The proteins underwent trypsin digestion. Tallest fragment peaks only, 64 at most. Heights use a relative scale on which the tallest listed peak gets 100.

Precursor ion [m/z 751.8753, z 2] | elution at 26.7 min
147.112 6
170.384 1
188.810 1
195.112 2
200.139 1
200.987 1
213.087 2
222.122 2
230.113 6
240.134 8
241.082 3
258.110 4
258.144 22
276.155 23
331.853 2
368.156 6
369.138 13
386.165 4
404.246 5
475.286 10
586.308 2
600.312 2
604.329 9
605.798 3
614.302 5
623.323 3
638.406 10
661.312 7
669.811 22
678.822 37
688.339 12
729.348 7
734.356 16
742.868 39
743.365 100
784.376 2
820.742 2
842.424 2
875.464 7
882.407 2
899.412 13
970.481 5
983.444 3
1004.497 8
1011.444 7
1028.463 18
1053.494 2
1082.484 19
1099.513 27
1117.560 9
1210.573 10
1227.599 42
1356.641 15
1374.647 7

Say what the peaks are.
147.112  y1 +K
276.155  y2 +E
404.246  y3 +K
475.286  y4 +A
604.329  y5 +E
875.464  y7 +RD
1004.497  y8 +E
623.323  y10²⁺ +QI
258.110  b2 +QE
386.165  b3 +Q
899.412  b7
1028.463  b8 +E
1099.513  b9 +A
1227.599  b10 +K
614.302  b10²⁺
1356.641  b11 +E
678.822  b11²⁺
258.144  y2-H2O
586.308  y5-H2O
241.082  b2-NH3
368.156  b3-H2O
369.138  b3-NH3
882.407  b7-NH3
1011.444  b8-NH3
1082.484  b9-NH3
1210.573  b10-NH3
605.798  b10-NH3²⁺
669.811  b11-H2O²⁺
230.113  a2
742.868  parent-H2O²⁺
743.365  parent-NH3²⁺
200.139  internal AK

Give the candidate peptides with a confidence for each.
1. QEQIERDEAKEK | 0.99